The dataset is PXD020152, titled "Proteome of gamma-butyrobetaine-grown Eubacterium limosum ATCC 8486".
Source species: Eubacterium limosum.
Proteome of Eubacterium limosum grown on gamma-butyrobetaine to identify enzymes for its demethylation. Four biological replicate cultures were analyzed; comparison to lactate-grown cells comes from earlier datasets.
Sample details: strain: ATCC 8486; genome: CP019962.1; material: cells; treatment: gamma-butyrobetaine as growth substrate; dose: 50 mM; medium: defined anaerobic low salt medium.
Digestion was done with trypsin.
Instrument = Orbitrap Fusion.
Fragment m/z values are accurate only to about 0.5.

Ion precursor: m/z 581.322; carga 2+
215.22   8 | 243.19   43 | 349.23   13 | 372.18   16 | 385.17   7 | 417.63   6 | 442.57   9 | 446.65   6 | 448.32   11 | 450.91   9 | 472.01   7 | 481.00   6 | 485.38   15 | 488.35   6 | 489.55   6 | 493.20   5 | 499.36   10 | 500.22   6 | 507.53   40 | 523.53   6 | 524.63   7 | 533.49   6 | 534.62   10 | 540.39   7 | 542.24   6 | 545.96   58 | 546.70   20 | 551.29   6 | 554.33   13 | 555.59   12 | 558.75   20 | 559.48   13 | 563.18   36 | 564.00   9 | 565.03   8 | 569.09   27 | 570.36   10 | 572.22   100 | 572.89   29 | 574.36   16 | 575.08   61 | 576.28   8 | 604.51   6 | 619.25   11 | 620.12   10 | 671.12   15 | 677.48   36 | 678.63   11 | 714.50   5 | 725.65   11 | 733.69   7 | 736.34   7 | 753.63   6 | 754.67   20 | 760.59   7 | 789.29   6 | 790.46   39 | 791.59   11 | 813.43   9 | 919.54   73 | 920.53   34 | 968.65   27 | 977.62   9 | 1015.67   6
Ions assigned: {"349.23": "y(3)", "448.32": "y(4)", "677.48": "y(6)", "790.46": "y(7)", "919.54": "y(8)", "243.19": "b(2)", "372.18": "b(3)", "485.38": "b(4)", "714.50": "b(6)", "813.43": "b(7)", "1015.67": "b(9)", "215.22": "a(2)", "572.22": "precursor-H2O^2+", "678.63": "y(6) iso1", "791.59": "y(7) iso1", "920.53": "y(8) iso1"}
Best match: IEELTQVTTK
How sure: near certain, 99%
Modifications: none
Molecular formula: C50H88N12O19
Calculated monoisotopic mass: 1160.6289 Da
Share of listed intensity explained: 40%
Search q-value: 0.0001
Source protein: ATP-dependent 6-phosphofructokinase (pfkA, A0AAC9QW46)
Species: Eubacterium limosum
Measured neutral mass: 1160.629 Da
Order not shown by the fragments: I1-E2, T5-Q6